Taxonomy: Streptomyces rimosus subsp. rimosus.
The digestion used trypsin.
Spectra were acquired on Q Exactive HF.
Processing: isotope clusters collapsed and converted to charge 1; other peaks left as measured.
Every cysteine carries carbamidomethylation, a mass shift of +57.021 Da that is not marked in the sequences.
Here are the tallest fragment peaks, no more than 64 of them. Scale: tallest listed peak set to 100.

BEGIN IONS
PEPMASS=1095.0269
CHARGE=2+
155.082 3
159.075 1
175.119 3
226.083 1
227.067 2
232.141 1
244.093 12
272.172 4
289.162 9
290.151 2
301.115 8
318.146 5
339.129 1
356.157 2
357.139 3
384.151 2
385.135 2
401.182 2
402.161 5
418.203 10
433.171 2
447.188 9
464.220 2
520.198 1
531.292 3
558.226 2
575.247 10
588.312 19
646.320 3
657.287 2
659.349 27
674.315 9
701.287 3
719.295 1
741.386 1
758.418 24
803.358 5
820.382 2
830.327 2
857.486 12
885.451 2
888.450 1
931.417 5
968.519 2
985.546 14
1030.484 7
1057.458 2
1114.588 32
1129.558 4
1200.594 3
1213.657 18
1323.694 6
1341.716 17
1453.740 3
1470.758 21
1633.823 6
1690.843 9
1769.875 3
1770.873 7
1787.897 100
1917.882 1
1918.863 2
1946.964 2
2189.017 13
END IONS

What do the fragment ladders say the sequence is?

A neutral mass of 2188.039 Da follows from the precursor at m/z 1095.0269 with charge 2+.

The y ladder begins at 19.018 (water plus a proton) and is read from the C-terminus:
y1 175.119: +156.101 = R
y2 232.141: +57.022 = G
y3 289.162: +57.021 = G
y4 418.203: +129.041 = E
y5 531.292: +113.089 = L/I
y6 588.312: +57.020 = G
y7 659.349: +71.037 = A
y8 758.418: +99.069 = V
y9 857.486: +99.068 = V
y10 985.546: +128.060 = Q
y11 1114.588: +129.042 = E
y12 1213.657: +99.069 = V
y13 1341.716: +128.059 = Q
y14 1470.758: +129.042 = E
y15 1633.823: +163.065 = Y
y16 1690.843: +57.020 = G
y17 1787.897: +97.054 = P
From: last y ion; to: whole peptide (MH+); difference: 401.15 = a stretch that the mass alone does not identify

The b series goes from the N-terminus, and its starting value is a proton (1.007):
b2 244.093: +243.086 = perhaps D + Q, or E + N, or G + W (order unknown)
b3 301.115: +57.022 = G
b4 402.161: +101.046 = T
b? 719.295: +317.134 = perhaps M + W (order unknown)

Reading, N- to C-terminus: <243.086>GTPGYEQVEQVVAGLEGGR (unresolved stretches are given as masses). L is written for L/I.

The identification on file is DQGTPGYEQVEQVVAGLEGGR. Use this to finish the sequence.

The gap of 243.086 is DQ, calculated 243.086.
Calculated mass 2188.040 Da; observed 2188.039 Da.

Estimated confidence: confident
Marked peaks:
| m/z | ion |
|---|---|
| 155.082 | PG internal |
| 159.075 | GT internal |
| 175.119 | y1 |
| 226.083 | b2-H2O |
| 227.067 | b2-NH3 |
| 232.141 | y2 |
| 244.093 | b2 |
| 289.162 | y3 |
| 301.115 | b3 |
| 318.146 | PGY internal |
| 384.151 | b4-H2O |
| 385.135 | b4-NH3 |
| 401.182 | y4-NH3 |
| 402.161 | b4 |
| 418.203 | y4 |
| 447.188 | PGYE internal |
| 531.292 | y5 |
| 575.247 | PGYEQ internal |
| 588.312 | y6 |
| 659.349 | y7 |
| 674.315 | PGYEQV internal |
| 701.287 | b7-H2O |
| 719.295 | b7 |
| 741.386 | y8-NH3 |
| 758.418 | y8 |
| 830.327 | b8-H2O |
| 857.486 | y9 |
| 885.451 | y17-H2O^2 |
| 968.519 | y10-NH3 |
| 985.546 | y10 |
| 1057.458 | b10-H2O |
| 1114.588 | y11 |
| 1213.657 | y12 |
| 1323.694 | y13-H2O |
| 1341.716 | y13 |
| 1453.740 | y14-NH3 |
| 1470.758 | y14 |
| 1633.823 | y15 |
| 1690.843 | y16 |
| 1769.875 | y17-H2O |
| 1770.873 | y17-NH3 |
| 1787.897 | y17 |